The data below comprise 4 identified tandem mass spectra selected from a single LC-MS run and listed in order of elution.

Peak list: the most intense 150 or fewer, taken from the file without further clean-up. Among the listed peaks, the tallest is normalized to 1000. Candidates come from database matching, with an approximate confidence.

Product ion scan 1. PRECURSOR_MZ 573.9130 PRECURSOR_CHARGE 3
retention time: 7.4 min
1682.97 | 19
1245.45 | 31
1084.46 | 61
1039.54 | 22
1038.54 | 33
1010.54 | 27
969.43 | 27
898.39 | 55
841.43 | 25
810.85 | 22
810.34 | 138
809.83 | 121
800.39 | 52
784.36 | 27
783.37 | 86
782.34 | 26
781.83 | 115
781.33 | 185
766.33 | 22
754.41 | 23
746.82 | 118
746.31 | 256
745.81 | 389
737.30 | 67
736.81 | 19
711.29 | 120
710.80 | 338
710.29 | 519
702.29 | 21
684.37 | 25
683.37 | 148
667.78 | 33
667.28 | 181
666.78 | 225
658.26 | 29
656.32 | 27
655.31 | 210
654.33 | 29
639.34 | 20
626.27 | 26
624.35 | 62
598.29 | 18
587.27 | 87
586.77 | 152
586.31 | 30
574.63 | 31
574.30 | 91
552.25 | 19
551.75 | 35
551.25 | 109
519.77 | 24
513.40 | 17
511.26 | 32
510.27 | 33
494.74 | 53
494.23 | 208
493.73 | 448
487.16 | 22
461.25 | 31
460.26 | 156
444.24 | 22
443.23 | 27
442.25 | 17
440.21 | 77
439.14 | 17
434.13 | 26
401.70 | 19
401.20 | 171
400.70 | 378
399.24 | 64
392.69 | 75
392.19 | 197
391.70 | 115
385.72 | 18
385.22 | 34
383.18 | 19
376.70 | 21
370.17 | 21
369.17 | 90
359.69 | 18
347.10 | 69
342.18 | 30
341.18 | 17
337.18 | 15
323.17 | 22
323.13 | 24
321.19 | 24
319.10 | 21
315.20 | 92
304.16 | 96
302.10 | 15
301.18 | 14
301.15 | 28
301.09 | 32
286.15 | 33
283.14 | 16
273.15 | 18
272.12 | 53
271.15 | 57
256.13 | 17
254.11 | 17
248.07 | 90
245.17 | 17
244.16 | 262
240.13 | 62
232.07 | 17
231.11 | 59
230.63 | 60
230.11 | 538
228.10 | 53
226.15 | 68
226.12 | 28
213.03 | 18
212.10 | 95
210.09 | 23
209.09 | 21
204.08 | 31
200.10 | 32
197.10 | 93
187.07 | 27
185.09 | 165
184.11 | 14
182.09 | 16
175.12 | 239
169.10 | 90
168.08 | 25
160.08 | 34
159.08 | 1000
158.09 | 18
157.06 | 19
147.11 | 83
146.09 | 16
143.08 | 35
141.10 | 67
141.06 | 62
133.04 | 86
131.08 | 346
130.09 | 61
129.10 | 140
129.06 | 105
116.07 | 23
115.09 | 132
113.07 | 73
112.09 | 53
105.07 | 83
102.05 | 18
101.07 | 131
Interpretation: TGAASC[Carbamidomethyl]ADADQPDRER
Certainty: almost certain
Intensity explained: 75%; Organism: Streptomyces coelicolor
What each peak is: 159.08: b2, 230.11: b3, 710.29: y12^2+, 493.73: y8^2+, 745.81: y13^2+, 400.70: y6^2+, 131.08: a2, 710.80: y12^2+ isotope, 746.31: y13^2+ isotope, 175.12: y1, 666.78: y11^2+, 655.31: y5-NH3, 494.23: y8^2+ isotope, 392.19: y6-NH3^2+, 781.33: y14^2+, 667.28: y11^2+ isotope, 401.20: y6^2+ isotope, 460.26: y3, 586.77: y10^2+, 810.34: y15^2+ isotope, 115.09: internal AA-CO, 101.07: immonium Q, 809.83: y15^2+, 711.29: y12^2+ 2nd isotope, 746.82: y13^2+ 2nd isotope, 781.83: y14^2+ isotope, 391.70: y6-H2O^2+, 551.25: y9^2+, 129.06: internal GA, 304.16: y2, 212.10: b3-H2O, 248.07: internal SC[Carbamidomethyl], 587.27: y10^2+ isotope, 783.37: y6-NH3, 133.04: immonium C(cam), 392.69: y6-NH3^2+ isotope, 347.10: internal C[Carbamidomethyl]AD, 737.30: y13-NH3^2+, 141.06: b2-H2O, 1084.46: y9-NH3, 230.63: y3^2+, 231.11: b3 isotope, 898.39: y7-NH3, 112.09: immonium R-NH3, 494.74: y8^2+ 2nd isotope, 800.39: y6, 143.08: internal AA, 551.75: y9^2+ isotope, 160.08: b2 isotope, 286.15: y2-H2O, 667.78: y11^2+ 2nd isotope, 200.10: internal GAA, 301.09: internal ASC[Carbamidomethyl]-H2O, 204.08: internal C[Carbamidomethyl]A-CO, 654.33: y5-H2O, 658.26: y11-NH3^2+, 226.12: internal QP, 301.15: b4, 187.07: internal AD, 656.32: y5-NH3 isotope, 969.43: y8-NH3, 443.23: y3-NH3, 434.13: internal SC[Carbamidomethyl]AD, 810.85: y15^2+ 2nd isotope, 319.10: internal ASC[Carbamidomethyl], 370.17: b5-H2O, 401.70: y6^2+ 2nd isotope, 736.81: y13-H2O^2+, 552.25: y9^2+ 2nd isotope, 273.15: a4, 158.09: y1-NH3, 102.05: immonium E, 442.25: y3-H2O, 232.07: internal C[Carbamidomethyl]A, 283.14: b4-H2O, 302.10: internal ASC[Carbamidomethyl]-H2O isotope

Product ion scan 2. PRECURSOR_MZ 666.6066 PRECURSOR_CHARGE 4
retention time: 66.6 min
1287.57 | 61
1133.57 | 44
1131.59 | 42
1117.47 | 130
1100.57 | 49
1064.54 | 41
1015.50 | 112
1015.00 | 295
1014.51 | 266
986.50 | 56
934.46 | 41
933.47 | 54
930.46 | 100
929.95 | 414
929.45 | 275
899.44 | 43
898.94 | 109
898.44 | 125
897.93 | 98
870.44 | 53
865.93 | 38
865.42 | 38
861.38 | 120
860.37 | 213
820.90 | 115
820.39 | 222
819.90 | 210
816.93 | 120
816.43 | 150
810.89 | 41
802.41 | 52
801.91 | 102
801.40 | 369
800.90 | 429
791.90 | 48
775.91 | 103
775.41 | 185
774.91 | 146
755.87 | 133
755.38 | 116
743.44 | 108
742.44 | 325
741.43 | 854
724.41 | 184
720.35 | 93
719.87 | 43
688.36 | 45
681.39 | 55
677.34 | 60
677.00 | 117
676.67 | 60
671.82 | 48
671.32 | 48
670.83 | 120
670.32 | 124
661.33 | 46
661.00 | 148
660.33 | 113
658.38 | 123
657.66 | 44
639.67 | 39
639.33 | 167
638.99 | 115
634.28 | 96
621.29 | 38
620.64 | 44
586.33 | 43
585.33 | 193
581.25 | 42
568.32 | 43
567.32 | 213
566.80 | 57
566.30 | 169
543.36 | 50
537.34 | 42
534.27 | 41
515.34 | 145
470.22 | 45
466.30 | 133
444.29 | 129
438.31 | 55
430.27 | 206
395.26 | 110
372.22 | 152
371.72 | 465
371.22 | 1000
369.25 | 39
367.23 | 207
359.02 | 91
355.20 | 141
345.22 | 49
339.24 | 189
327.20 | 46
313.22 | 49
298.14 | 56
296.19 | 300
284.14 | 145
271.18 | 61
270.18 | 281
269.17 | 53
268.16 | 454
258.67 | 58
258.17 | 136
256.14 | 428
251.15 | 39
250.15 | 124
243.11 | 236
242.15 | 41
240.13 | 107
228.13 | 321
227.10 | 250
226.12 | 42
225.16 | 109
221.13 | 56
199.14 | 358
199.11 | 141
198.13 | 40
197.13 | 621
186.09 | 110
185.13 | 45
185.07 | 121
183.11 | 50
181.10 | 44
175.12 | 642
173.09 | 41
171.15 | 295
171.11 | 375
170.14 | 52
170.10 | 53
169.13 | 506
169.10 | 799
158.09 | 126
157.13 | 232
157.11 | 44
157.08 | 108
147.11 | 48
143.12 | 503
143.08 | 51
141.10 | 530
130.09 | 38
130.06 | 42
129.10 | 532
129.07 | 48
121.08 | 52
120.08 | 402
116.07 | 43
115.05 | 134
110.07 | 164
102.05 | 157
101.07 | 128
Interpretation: APVVVAVGLGAEPEKDAGFDPEALRR
Certainty: highly likely
Intensity explained: 52%; Organism: Streptomyces coelicolor
What each peak is: 371.22: y6^2+, 741.43: y6, 169.10: b2, 175.12: y1, 141.10: a2, 371.72: y6^2+ isotope, 268.16: b3, 800.90: y14^2+, 929.95: y17^2+ isotope, 120.08: immonium F, 801.40: y14^2+ isotope, 742.44: y6 isotope, 228.13: internal AVG, 296.19: internal PVV, 1015.00: y19^2+ isotope, 270.18: internal VVA, 929.45: y17^2+, 1014.51: y19^2+, 567.32: internal PEALR, 367.23: b4, 339.24: a4, 724.41: y6-NH3, 566.30: y10^2+, 102.05: immonium E, 372.22: y6^2+ 2nd isotope, 515.34: y4, 355.20: internal PEK, 258.17: y4^2+, 466.30: b5, 158.09: y1-NH3, 250.15: b3-H2O, 677.00: y19^3+ isotope, 1015.50: y19^2+ 2nd isotope, 395.26: internal PVVV, 743.44: y6 2nd isotope, 801.91: y14^2+ 2nd isotope, 930.46: y17^2+ 2nd isotope, 676.67: y19^3+, 677.34: y19^3+ 2nd isotope, 258.67: y4^2+ isotope, 566.80: y10^2+ isotope, 986.50: y8-NH3, 298.14: internal AEP, 438.31: a5, 170.10: b2 isotope, 269.17: b3 isotope, 121.08: immonium F isotope, 802.41: y14^2+ 3rd isotope, 791.90: y14-H2O^2+, 327.20: internal VAVG, 470.22: internal PEKD, 657.66: y18^3+, 157.11: y1-H2O, 537.34: b6, 1131.59: y10, 534.27: y14^3+, 242.15: internal LGA, 369.25: internal VVVA, 865.93: y15^2+ isotope, 865.42: y15^2+

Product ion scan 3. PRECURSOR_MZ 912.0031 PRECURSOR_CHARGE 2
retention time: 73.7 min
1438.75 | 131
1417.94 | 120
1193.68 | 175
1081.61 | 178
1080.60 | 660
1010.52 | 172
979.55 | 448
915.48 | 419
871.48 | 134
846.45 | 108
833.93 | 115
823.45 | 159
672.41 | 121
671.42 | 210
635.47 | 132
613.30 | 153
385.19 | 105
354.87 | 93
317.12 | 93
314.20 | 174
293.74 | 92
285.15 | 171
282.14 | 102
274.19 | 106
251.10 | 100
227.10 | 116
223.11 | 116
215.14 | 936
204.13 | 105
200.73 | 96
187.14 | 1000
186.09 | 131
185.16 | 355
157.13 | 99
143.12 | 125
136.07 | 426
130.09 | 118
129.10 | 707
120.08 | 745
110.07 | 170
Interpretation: TLVANMITGVTQGYVKK
Certainty: highly likely
Intensity explained: 58%; Organism: Streptomyces coelicolor
What each peak is: 187.14: a2, 215.14: b2, 129.10: y1-H2O, 1080.60: y10, 979.55: y9, 136.07: immonium Y, 1081.61: y10 isotope, 1193.68: y11, 314.20: b3, 285.15: internal VAN, 823.45: y7, 613.30: b6-NH3, 1438.75: y13, 186.09: internal AN, 130.09: y1-NH3, 317.12: internal ANM

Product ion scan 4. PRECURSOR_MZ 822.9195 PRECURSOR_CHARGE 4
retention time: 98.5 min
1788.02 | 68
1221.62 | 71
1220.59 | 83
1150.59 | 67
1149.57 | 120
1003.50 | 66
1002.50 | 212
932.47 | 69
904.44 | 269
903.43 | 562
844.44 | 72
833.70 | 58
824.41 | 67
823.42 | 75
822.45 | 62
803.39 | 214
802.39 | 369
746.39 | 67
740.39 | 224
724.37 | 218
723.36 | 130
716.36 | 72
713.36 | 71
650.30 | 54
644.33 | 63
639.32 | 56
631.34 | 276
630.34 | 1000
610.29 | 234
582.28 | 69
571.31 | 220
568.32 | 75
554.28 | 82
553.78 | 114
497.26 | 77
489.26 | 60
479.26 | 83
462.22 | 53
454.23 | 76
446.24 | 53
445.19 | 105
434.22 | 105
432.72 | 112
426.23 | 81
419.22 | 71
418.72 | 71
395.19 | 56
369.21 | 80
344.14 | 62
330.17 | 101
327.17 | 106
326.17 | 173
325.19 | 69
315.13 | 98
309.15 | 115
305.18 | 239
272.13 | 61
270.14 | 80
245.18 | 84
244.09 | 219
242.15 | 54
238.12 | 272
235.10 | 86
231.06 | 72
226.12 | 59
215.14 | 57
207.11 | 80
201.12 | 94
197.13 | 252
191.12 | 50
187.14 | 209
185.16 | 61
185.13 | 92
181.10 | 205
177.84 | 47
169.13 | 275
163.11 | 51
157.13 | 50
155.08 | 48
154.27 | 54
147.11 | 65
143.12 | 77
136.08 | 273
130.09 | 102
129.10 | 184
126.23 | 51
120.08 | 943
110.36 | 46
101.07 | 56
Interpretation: IAANEAGITLDDQLFAGPTAVAFVTGDPVESAK
Certainty: highly likely
Intensity explained: 62%; Organism: Streptomyces coelicolor
What each peak is: 630.34: y6, 120.08: immonium F, 903.43: y9, 802.39: y8, 631.34: y6 isotope, 169.13: internal PV-CO, 904.44: y9 isotope, 197.13: internal PV, 305.18: y3, 740.39: b8, 244.09: internal NE, 803.39: y8 isotope, 1002.50: y10, 187.14: internal IT-CO, 129.10: y1-H2O, 326.17: internal PVE, 723.36: b8-NH3, 1149.57: y11, 445.19: internal TLDD, 434.22: y4, 130.09: y1-NH3, 330.17: internal TLD, 315.13: internal ANE, 201.12: y2-NH3, 185.13: b2, 270.14: internal PTA, 369.21: internal PTAV, 231.06: internal DD, 932.47: y19^2+, 1003.50: y10 isotope, 147.11: y1, 344.14: internal LDD, 226.12: internal AGP, 215.14: internal IT, 101.07: immonium Q, 242.15: internal QL, 157.13: a2, 155.08: internal GP

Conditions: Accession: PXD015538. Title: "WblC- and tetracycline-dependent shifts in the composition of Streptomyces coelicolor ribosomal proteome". Sample: Streptomyces coelicolor A3(2). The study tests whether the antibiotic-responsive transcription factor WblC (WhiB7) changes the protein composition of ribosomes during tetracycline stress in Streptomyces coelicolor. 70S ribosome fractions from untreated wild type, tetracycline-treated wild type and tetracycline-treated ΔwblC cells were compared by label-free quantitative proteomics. Peptides were generated by digestion with trypsin. The spectra come from Q Exactive, and fragmentation was by HCD.